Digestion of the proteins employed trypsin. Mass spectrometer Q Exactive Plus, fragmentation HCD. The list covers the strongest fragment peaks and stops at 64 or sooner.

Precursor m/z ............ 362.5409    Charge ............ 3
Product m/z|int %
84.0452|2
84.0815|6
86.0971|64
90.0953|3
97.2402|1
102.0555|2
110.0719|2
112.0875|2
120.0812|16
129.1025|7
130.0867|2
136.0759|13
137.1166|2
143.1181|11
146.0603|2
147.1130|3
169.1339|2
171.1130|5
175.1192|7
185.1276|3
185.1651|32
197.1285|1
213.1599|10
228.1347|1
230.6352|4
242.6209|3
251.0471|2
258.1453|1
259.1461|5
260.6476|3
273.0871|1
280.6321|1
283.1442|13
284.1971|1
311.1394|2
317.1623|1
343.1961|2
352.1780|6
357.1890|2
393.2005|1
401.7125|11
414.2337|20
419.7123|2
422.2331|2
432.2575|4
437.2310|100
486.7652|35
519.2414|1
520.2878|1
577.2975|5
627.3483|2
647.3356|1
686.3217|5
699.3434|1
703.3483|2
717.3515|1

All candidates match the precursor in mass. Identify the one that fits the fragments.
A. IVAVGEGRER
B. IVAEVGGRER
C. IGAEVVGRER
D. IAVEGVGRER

A. A count of matched b and y ions gives 10 for A, 8 for B, 5 for C and 7 for D.

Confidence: confident, 99%
Fragment matches:
84.0452: immonium E-H2O
86.0971: immonium L/I
102.0555: immonium E
112.0875: immonium R-NH3
143.1181: int VA-CO
171.1130: int VA
175.1192: y1
185.1651: a2
213.1599: b2
228.1347: int AVG
230.6352: y3++
259.1461: y4++
284.1971: b3
352.1780: y6++
393.2005: y7-NH3++
401.7125: y7++
437.2310: y8++
486.7652: y9++
686.3217: y6-NH3
703.3483: y6